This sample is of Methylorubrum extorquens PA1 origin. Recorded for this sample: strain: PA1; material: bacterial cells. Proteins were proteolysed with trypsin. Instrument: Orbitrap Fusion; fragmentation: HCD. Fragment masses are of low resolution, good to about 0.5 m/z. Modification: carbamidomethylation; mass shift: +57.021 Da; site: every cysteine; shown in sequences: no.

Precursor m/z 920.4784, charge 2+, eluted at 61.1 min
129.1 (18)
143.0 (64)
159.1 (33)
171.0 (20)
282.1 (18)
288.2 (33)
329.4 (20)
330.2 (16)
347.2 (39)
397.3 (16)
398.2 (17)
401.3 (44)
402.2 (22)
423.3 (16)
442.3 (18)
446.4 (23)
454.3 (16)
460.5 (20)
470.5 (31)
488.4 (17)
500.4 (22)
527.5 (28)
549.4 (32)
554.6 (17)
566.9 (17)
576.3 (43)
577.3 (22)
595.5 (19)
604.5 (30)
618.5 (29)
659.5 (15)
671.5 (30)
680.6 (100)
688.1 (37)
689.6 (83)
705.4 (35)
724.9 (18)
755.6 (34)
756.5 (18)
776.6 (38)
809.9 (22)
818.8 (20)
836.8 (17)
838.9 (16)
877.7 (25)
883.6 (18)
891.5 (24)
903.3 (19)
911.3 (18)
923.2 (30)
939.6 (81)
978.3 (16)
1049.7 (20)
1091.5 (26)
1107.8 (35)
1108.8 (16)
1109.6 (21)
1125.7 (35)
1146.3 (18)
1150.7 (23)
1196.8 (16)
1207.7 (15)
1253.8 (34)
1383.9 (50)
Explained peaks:
y_3-H2O	329.4
y_3	347.2
y_4	460.5
y_9(2+)	470.5
a_5	488.4
y_6	618.5
y_7-H2O	671.5
y_7	689.6
y_8	776.6
b_10-H2O	883.6
y_9	939.6
y_11	1125.7
y_12	1196.8
y_13	1253.8
Peptide: VTVSEAGASVYSASAIATR
Assignment confidence: 99%
Explained intensity: 28%
Bonds covered: 9 of 18
Precursor neutral mass: 1838.942 Da
Order not fixed by the main ion series: V1-A6, S9-V10, S14-A15, A17-R19